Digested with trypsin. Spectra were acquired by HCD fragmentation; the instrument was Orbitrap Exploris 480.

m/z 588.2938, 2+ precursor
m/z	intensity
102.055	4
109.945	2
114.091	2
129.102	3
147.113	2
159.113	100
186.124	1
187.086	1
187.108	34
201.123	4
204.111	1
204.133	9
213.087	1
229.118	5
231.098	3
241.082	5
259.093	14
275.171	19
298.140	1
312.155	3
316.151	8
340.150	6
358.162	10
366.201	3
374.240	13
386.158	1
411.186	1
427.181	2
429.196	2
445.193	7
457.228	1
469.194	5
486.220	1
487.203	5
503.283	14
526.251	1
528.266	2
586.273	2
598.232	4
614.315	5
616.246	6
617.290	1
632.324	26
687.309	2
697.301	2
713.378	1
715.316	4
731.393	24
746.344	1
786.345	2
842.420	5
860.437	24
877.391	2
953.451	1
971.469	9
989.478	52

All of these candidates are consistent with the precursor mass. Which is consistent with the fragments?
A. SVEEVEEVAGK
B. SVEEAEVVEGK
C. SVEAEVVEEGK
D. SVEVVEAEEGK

SVEEVEEVAGK, choice A. Series b and y, matched ions: 13 for A, 9 for B, 6 for C and 6 for D.

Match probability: 99%
Labelled peaks: imm. E at 102.06 | y(1)-18 at 129.10 | y(1) at 147.11 | a(2) at 159.11 | y(2)-18 at 186.12 | b(2) at 187.11 | int. VE-28 at 201.12 | y(2) at 204.13 | int. VE at 229.12 | int. EE-28 at 231.10 | int. EE-18 at 241.08 | int. EE at 259.09 | y(3) at 275.17 | b(3)-18 at 298.14 | b(3) at 316.15 | int. VEE-18 at 340.15 | int. VEE at 358.16 | y(7)^2 at 366.20 | y(4) at 374.24 | b(4)-18 at 427.18 | int. EEVA at 429.20 | b(4) at 445.19 | int. VEEV at 457.23 | int. EEVE at 487.20 | y(5) at 503.28 | b(5)-18 at 526.25 | y(6)-18 at 614.32 | y(6) at 632.32 | y(7)-18 at 713.38 | y(7) at 731.39 | y(8)-18 at 842.42 | y(8) at 860.44 | y(9)-18 at 971.47 | y(9) at 989.48